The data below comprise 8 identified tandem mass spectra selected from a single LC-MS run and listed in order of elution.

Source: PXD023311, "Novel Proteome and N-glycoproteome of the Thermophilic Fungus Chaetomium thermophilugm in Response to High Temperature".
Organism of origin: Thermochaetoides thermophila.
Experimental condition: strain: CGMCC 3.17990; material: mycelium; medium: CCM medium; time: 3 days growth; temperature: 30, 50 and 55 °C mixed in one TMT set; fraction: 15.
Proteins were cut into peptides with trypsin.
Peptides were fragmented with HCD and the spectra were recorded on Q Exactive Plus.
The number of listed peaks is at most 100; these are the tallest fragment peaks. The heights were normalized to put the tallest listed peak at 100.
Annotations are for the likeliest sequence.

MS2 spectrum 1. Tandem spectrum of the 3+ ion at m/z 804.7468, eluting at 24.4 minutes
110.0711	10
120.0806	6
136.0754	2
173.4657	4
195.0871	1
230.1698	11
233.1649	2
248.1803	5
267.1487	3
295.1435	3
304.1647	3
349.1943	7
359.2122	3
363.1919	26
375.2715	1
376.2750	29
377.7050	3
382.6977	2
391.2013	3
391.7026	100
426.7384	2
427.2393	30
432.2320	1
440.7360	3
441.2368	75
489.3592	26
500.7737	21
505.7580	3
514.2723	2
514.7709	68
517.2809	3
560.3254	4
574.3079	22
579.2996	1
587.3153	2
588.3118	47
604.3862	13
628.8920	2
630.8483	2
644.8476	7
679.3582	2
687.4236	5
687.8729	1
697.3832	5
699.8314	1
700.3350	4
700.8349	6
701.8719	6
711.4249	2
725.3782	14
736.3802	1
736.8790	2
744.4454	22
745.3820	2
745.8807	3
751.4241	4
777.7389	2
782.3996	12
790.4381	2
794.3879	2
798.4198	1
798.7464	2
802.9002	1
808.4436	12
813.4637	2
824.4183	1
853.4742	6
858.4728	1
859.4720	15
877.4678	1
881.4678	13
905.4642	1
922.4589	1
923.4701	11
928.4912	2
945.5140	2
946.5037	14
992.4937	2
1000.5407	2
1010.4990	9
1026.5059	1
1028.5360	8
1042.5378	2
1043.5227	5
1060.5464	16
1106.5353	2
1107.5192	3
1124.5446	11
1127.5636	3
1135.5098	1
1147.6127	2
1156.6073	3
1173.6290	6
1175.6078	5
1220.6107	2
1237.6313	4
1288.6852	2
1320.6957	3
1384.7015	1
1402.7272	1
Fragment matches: y1 = 376.2750, y2 = 489.3592, y3 = 604.3862, y4 = 751.4241, y5 = 808.4436, y6 = 923.4701, y7 = 1010.4990, y7++ = 505.7580, y8 = 1124.5446, y9 = 1237.6313, y10 = 1384.7015, b1 = 359.2122, b3 = 517.2809, b5 = 725.3782, b5++ = 363.1919, b6 = 782.3996, b6++ = 391.7026, b7 = 881.4678, b7++ = 441.2368, b8 = 1028.5360, b8++ = 514.7709, b9 = 1175.6078, b10 = 1288.6852, b10++ = 644.8476, b11 = 1402.7272, b11++ = 701.8719, b12++ = 745.3820, b13++ = 802.9002, y4-CH4SO = 687.4236, y5-CH4SO = 744.4454, y5-H2O = 790.4381, y6-CH4SO = 859.4720, y6-H2O = 905.4642, y7-CH4SO = 946.5037, y7-H2O = 992.4937, y8-CH4SO = 1060.5464, y8-H2O = 1106.5353, y8-NH3 = 1107.5192, y9-CH4SO = 1173.6290, y9-NH3 = 1220.6107, y10-CH4SO = 1320.6957, b6-H2O++ = 382.6977, b7-H2O++ = 432.2320, b9-H2O++ = 579.2996, b12-H2O++ = 736.3802, b13-NH3++ = 794.3879, a5 = 697.3832, a7 = 853.4742, a8 = 1000.5407, a9 = 1147.6127, parent-H2O+++ = 798.7464, internal HG = 195.0871, internal FF-CO = 267.1487, internal FF = 295.1435, internal GVF = 304.1647, imm. H = 110.0711, imm. F = 120.0806, intact tag = 230.1698, b12-H2O++ M+1 = 736.8790, b12++ M+1 = 745.8807
Leading candidate: (+229.16)-ETGAHGVFFLNSN(+0.98)GM(+15.99)DIK(+229.16), secure, 99%
Taxon: Chaetomium thermophilum

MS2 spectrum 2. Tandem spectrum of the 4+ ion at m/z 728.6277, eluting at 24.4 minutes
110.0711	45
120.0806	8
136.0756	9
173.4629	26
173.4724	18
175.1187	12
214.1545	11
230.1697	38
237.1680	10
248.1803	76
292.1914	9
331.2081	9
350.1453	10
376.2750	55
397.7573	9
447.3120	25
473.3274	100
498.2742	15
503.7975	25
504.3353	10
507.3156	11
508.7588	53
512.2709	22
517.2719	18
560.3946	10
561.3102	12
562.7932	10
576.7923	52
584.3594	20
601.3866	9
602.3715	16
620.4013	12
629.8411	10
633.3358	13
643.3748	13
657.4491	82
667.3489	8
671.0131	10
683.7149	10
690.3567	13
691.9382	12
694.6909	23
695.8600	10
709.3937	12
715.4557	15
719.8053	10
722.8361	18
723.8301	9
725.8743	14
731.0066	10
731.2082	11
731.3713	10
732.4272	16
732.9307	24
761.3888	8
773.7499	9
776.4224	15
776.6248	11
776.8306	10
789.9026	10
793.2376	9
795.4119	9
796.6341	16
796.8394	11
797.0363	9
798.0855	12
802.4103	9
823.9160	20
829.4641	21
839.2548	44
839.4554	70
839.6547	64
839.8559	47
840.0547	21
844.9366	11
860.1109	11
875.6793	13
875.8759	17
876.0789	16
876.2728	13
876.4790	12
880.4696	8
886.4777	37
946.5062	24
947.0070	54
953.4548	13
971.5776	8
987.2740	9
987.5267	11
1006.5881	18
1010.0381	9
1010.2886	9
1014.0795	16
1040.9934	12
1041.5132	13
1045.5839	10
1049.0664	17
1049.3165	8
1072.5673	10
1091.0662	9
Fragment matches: y1 = 376.2750, y2 = 447.3120, y3 = 560.3946, y4 = 657.4491, y5++ = 397.7573, y7 = 1006.5881, y7++ = 503.7975, y8++ = 561.3102, y10++ = 667.3489, y11++ = 695.8600, y14++ = 795.4119, y15++ = 823.9160, b4 = 643.3748, b6 = 886.4777, b7++ = 512.2709, b8++ = 576.7923, b9++ = 633.3358, b11++ = 690.3567, b12++ = 725.8743, b13++ = 761.3888, b14++ = 789.9026, b17++ = 953.4548, internal PDH = 350.1453, imm. H = 110.0711, intact tag = 230.1697
Leading candidate: (+229.16)-VGAWWGHEIGGAAGPN(+0.98)DPDHPIAK(+229.16), probable, 95%
Taxon: Chaetomium thermophilum

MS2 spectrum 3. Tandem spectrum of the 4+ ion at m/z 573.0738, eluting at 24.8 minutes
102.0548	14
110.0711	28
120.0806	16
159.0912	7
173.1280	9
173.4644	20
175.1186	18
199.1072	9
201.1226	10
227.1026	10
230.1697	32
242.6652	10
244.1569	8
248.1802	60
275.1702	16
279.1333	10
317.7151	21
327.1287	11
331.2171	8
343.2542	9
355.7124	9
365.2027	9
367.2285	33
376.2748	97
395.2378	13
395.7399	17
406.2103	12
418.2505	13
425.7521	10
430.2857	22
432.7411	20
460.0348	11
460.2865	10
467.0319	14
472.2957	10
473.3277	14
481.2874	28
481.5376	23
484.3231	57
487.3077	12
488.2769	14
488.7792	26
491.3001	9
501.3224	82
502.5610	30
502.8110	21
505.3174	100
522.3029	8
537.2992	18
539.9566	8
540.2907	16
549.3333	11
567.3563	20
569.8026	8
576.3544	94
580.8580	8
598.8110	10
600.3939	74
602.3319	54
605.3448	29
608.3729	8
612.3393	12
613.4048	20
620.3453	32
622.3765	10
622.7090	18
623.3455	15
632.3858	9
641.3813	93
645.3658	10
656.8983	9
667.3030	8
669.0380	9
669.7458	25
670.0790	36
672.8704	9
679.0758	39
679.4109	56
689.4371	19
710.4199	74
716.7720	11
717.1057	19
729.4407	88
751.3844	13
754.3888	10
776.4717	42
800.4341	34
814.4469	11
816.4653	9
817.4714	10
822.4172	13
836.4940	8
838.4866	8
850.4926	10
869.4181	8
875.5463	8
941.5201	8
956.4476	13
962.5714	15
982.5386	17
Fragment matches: y1 = 376.2748, y2 = 505.3174, y3 = 576.3544, y4 = 689.4371, y5 = 776.4717, y6 = 875.5463, y7 = 962.5714, b1 = 331.2171, b2 = 430.2857, b3 = 501.3224, b4 = 600.3939, b5 = 729.4407, b7 = 941.5201, y2-H2O = 487.3077, y2-H2O++ = 244.1569, a3 = 473.3277, internal PDN = 327.1287, imm. E = 102.0548, intact tag = 230.1697
Leading candidate: (+229.16)-TVAVEPDNTGLSVSLAEK(+229.16) via the M+1 peak, secure, 98%
Taxon: Chaetomium thermophilum

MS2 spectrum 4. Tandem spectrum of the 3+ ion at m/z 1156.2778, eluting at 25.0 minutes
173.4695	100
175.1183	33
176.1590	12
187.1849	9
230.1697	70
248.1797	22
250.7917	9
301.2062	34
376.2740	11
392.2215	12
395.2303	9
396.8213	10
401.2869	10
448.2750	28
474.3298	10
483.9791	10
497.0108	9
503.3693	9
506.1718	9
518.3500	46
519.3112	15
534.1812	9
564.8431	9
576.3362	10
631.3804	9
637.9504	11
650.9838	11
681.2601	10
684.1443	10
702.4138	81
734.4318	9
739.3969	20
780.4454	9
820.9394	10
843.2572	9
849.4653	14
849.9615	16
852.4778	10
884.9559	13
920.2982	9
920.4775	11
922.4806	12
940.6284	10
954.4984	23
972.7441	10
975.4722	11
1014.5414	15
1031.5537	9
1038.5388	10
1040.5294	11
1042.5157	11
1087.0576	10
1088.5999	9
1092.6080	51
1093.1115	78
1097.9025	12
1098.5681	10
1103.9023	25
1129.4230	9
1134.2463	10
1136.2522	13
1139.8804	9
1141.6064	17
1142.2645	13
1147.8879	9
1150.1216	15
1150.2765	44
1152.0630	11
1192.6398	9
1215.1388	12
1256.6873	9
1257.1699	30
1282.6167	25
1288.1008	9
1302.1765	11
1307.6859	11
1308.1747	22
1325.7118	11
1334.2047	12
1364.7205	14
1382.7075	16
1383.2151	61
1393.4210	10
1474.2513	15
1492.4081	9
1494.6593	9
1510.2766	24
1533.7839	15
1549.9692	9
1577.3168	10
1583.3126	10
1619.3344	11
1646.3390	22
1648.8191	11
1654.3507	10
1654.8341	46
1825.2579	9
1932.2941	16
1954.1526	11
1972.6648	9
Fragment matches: y1 = 175.1183, y3 = 401.2869, y5 = 631.3804, y6 = 702.4138, y8 = 954.4984, y12++ = 849.4653, y14++ = 1092.6080, y15++ = 1150.1216, y18++ = 1307.6859, y21++ = 1474.2513, y23++ = 1583.3126, b1 = 301.2062, b2 = 448.2750, b3 = 519.3112, b4 = 576.3362, b5 = 739.3969, b6 = 852.4778, b8 = 1038.5388, b10 = 1282.6167, b12++ = 884.9559, b13++ = 920.4775, b18++ = 1382.7075, b23++ = 1646.3390, y15-NH3++ = 1141.6064, parent-NH3+++ = 1150.2765, intact tag = 230.1697, y12++ M+1 = 849.9615, y14++ M+1 = 1093.1115, b18++ M+1 = 1383.2151
Leading candidate: (+229.16)-AFAGYLGEEDK(+229.16)EAWK(+229.16)EHDATELIR via the M+1 peak, secure, 99%
Taxon: Chaetomium thermophilum

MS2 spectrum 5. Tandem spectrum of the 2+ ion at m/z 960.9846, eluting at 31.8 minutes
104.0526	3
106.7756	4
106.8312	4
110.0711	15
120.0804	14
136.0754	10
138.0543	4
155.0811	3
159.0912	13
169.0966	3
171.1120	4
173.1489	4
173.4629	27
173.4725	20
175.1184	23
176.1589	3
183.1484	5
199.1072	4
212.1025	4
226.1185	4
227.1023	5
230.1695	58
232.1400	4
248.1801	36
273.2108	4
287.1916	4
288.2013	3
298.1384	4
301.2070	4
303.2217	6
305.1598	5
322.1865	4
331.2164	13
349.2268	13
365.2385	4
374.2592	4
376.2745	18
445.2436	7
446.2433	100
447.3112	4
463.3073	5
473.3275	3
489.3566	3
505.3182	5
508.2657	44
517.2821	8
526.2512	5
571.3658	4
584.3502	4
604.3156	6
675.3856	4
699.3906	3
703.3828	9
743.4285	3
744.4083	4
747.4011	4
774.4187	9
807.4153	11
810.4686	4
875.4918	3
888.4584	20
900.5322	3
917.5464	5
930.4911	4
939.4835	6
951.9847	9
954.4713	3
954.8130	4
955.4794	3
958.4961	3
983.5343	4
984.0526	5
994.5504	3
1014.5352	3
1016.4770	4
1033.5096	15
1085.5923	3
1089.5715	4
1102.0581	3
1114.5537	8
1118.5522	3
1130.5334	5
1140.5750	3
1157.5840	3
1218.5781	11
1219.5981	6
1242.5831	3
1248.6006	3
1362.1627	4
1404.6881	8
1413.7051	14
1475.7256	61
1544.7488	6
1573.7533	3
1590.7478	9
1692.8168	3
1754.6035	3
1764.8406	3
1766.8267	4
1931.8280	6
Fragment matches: y1 = 175.1184, y2 = 322.1865, y3 = 508.2657, y6 = 807.4153, y8 = 1033.5096, y10 = 1218.5781, y12 = 1404.6881, y13 = 1475.7256, y14 = 1590.7478, b1 = 331.2164, b2 = 446.2433, b3 = 517.2821, b4 = 604.3156, b5 = 703.3828, b6 = 774.4187, b7 = 888.4584, b9 = 1114.5537, b12 = 1413.7051, y2-NH3 = 305.1598, y8-NH3 = 1016.4770, y9-NH3 = 1130.5334, a1 = 303.2217, a5 = 675.3856, parent-H2O++ = 951.9847, internal VA = 171.1120, internal PE-CO = 199.1072, internal NP = 212.1025, internal PE = 227.1023, internal PEA = 298.1384, internal PEALD = 526.2512, imm. F = 120.0804, imm. W = 159.0912, intact tag = 230.1695
Leading candidate: (+229.16)-TN(+0.98)ASVANPEALDWFR, secure, 99%
Taxon: Chaetomium thermophilum

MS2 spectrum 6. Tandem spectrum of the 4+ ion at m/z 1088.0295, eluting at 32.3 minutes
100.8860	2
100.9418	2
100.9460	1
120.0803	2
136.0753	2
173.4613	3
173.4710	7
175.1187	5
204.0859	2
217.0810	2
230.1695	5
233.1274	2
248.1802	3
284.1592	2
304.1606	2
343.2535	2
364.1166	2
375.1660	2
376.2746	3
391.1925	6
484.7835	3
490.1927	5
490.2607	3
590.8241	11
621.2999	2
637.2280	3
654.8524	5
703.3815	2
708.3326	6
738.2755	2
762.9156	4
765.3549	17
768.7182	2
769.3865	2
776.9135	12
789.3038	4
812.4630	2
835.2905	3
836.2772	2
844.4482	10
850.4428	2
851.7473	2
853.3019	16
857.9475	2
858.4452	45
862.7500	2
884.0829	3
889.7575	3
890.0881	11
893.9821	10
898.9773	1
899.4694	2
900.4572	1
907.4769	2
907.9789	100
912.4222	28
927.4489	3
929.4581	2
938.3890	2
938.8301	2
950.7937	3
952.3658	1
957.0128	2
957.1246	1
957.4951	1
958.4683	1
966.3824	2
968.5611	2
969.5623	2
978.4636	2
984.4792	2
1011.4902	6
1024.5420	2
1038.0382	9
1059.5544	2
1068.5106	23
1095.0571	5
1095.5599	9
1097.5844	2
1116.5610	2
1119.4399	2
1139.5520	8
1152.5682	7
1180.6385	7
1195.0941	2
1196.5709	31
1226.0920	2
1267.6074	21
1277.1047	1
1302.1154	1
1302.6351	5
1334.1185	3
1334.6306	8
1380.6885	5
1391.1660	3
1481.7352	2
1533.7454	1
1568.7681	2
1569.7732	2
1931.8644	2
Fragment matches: y1 = 175.1187, y2 = 304.1606, y3 = 391.1925, y4 = 490.2607, y5 = 621.2999, y6 = 708.3326, y7 = 765.3549, y8 = 912.4222, y9 = 1011.4902, y10 = 1068.5106, y11 = 1139.5520, y12 = 1196.5709, y13 = 1267.6074, y14 = 1380.6885, y15 = 1481.7352, y16 = 1568.7681, b1 = 343.2535, b5 = 812.4630, b6 = 968.5611, b6++ = 484.7835, b8 = 1180.6385, b8++ = 590.8241, b9++ = 654.8524, b10++ = 703.3815, b11++ = 776.9135, b12++ = 858.4452, b13++ = 907.9789, b15++ = 1038.0382, b16++ = 1095.0571, b17++ = 1152.5682, b17+++ = 768.7182, b18++ = 1226.0920, b20++ = 1334.1185, b20+++ = 889.7575, b21+++ = 927.4489, b13-H2O++ = 898.9773, b13-NH3++ = 899.4694, internal TD = 217.0810, internal DM(+15.99)T = 364.1166, internal PYN = 375.1660, internal PYND = 490.1927, internal PYNDM(+15.99) = 637.2280, internal PYNDM(+15.99)T = 738.2755, imm. F = 120.0803, imm. Y = 136.0753, intact tag = 230.1695, b20+++ M+1 = 890.0881, b6 M+1 = 969.5623, b16++ M+1 = 1095.5599, b20++ M+1 = 1334.6306, y16 M+1 = 1569.7732
Leading candidate: (+229.16)-LGFQHRPDQPFYVPYNDM(+15.99)TDLSTLAGAGVFGSMVSER via the M+1 peak, secure, 98%
Taxon: Chaetomium thermophilum

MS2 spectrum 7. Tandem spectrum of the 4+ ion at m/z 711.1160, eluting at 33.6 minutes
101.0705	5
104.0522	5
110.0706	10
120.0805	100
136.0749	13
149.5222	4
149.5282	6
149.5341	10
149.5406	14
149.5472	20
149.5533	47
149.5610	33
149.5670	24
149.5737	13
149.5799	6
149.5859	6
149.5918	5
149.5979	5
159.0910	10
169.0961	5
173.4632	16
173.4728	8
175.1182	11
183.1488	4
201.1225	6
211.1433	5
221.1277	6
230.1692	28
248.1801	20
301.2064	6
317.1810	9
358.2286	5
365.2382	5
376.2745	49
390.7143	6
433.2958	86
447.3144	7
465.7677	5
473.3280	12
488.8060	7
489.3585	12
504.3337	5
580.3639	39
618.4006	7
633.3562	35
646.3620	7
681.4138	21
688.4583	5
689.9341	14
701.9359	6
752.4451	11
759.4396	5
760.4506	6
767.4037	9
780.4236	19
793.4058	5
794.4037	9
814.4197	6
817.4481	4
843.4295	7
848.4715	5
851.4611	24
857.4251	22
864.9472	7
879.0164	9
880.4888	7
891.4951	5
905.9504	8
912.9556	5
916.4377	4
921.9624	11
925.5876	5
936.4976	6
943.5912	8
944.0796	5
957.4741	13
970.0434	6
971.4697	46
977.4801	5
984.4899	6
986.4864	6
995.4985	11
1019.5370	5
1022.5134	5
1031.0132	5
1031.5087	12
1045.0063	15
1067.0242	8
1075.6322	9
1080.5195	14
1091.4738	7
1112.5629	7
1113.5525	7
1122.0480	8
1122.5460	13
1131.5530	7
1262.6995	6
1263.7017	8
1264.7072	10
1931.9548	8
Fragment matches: y1 = 376.2745, y2 = 433.2958, y3 = 580.3639, y4 = 681.4138, y5 = 752.4451, y14++ = 921.9624, y15++ = 995.4985, y16++ = 1031.0132, b1 = 301.2064, b2 = 358.2286, b4 = 633.3562, b5 = 780.4236, b6 = 851.4611, b8 = 1113.5525, b13++ = 857.4251, b14++ = 905.9504, b15++ = 971.4697, b16++ = 1045.0063, b17++ = 1080.5195, y14-H2O++ = 912.9556, y15-H2O++ = 986.4864, y16-NH3++ = 1022.5134, b18-H2O++ = 1122.0480, b18-NH3++ = 1122.5460, internal TV = 201.1225, imm. Q = 101.0705, imm. M = 104.0522, imm. F = 120.0805, intact tag = 230.1692, y16++ M+1 = 1031.5087
Leading candidate: (+229.16)-AGFQFAFDTVDREPMFATFGK(+229.16) via the M+1 peak, secure, 99%
Taxon: Chaetomium thermophilum

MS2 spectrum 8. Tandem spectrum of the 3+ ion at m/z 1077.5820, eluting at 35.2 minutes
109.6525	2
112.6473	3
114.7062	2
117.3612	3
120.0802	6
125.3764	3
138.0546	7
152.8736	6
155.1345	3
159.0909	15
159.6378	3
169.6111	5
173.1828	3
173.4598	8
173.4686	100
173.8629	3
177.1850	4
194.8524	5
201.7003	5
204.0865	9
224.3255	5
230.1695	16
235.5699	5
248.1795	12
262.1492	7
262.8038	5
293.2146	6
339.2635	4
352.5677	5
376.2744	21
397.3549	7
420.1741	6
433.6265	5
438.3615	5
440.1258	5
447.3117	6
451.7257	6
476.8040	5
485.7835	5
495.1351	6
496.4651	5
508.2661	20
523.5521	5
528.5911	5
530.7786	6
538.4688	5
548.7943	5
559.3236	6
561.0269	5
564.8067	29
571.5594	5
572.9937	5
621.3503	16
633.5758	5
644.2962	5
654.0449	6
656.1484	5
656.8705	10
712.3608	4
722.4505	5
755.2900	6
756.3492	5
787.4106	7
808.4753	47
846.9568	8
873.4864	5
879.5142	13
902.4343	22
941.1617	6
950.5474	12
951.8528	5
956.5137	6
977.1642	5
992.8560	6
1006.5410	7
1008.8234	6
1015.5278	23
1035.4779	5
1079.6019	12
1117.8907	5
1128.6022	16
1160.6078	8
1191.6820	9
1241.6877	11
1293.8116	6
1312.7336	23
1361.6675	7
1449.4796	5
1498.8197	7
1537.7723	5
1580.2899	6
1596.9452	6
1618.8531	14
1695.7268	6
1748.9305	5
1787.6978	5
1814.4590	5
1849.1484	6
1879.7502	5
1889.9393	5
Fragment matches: y1 = 376.2744, y2 = 447.3117, y5 = 808.4753, y6 = 879.5142, y7 = 950.5474, y10 = 1191.6820, y14 = 1618.8531, b6 = 787.4106, b7 = 902.4343, b8 = 1015.5278, b9 = 1128.6022, b10 = 1241.6877, b11 = 1312.7336, b12 = 1498.8197, imm. W = 159.0909, intact tag = 230.1695
Leading candidate: (+229.16)-TNPSSADLLLAWIPDSQLGAAAPTYAK(+229.16) via the M+1 peak, probable, 90%; or (+229.16)-TNPSSADLLLAWIPDSQ(+0.98)LGAAAPTYAK(+229.16), outside chance, 10%
Taxon: Chaetomium thermophilum